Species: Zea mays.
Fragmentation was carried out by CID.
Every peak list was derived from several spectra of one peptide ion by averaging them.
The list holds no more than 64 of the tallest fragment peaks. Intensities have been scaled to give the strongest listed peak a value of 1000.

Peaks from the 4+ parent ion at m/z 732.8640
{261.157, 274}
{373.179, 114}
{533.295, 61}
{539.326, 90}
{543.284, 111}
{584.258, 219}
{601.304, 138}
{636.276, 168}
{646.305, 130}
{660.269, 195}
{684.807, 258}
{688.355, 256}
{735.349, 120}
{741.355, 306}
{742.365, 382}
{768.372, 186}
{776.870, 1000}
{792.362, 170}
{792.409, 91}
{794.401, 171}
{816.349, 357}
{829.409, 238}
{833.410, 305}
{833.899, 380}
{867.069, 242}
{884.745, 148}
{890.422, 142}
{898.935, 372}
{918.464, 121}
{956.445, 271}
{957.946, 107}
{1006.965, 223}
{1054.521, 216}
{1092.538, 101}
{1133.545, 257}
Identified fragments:
261.16 b(2)
660.27 y(5)
684.81 y(13)^2
741.36 y(14)^2
776.87 y(15)^2
816.35 y(7)
833.41 y(16)^2
833.90 y(16)^2 M+1
890.42 y(17)-17^2
898.94 y(17)^2
956.45 y(18)^2
1006.97 y(19)^2
Putative IDs:
1. LFAANGLTQTDMIALSGGHTIGVTHC(cam)DK	90%
Modifications: carbamidomethylation on C26
Elemental formula: C125H202N36O41S2
Explained intensity: 52%